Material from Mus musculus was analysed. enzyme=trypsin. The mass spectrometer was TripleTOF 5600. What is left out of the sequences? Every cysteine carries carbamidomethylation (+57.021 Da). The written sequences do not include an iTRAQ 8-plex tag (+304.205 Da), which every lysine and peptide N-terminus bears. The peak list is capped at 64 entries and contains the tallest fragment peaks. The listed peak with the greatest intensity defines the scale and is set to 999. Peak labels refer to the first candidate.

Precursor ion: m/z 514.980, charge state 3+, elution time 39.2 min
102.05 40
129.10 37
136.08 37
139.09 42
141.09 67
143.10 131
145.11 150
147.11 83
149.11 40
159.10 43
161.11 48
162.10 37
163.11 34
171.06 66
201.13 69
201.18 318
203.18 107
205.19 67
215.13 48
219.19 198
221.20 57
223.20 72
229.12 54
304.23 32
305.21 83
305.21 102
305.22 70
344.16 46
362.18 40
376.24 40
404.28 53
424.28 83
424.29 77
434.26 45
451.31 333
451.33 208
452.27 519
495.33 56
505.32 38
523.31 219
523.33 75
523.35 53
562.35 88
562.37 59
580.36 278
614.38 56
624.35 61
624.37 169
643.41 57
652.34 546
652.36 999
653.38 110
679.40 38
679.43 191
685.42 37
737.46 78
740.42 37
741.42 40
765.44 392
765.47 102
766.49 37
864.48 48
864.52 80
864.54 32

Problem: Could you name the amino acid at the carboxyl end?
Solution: The residue is lysine (K).

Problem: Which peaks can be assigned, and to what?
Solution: y1 at 451.31 | y2 at 580.36 | y3 at 679.43 | b1 at 452.27 | b2 at 523.31 | b3 at 652.36 | b4 at 765.44 | b5 at 864.52 | y2-18 at 562.35 | a1 at 424.29 | a2 at 495.33 | a3 at 624.37 | int(VE) at 229.12 | immonium E at 102.05 | cleaved tag at 305.21

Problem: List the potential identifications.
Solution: FAELVVEK
Confidence in the match: 99%

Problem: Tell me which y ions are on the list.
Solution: y1, y2 and y3.

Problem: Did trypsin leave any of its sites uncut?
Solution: Zero.